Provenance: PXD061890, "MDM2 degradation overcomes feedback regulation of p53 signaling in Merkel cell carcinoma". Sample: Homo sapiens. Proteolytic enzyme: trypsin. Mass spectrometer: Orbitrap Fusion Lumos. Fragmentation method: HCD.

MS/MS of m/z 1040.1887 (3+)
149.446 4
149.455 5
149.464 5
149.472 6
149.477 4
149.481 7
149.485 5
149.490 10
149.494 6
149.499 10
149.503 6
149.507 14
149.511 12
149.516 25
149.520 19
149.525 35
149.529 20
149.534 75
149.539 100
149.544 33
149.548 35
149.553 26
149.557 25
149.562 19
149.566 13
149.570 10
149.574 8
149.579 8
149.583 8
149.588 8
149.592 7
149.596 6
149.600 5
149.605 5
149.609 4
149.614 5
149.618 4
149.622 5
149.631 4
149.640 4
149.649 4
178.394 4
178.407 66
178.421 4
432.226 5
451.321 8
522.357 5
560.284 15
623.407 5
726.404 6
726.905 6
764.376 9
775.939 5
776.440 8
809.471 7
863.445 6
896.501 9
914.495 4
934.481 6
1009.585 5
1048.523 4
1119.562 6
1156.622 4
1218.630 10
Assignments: {"451.321": "y1", "522.357": "y2", "623.407": "y3", "809.471": "y5", "896.501": "y6", "1009.585": "y7", "1156.622": "y8", "764.376": "b5", "863.445": "b6", "934.481": "b7", "1048.523": "b8", "1119.562": "b9", "1218.630": "b10"}
Putative peptide: [TMTpro]-AEGSDVANAVLDGADC[Carbamidomethyl]IM[Oxidation]LSGETAK[TMTpro] - probable, 90%
PTMs: a TMTpro tag on the N-terminus, carbamidomethylation on C16, oxidation on M18 and a TMTpro tag on K25
Monoisotopic mass: 3117.5455 Da
Intensity explained: 10%
Protein's organism: Homo sapiens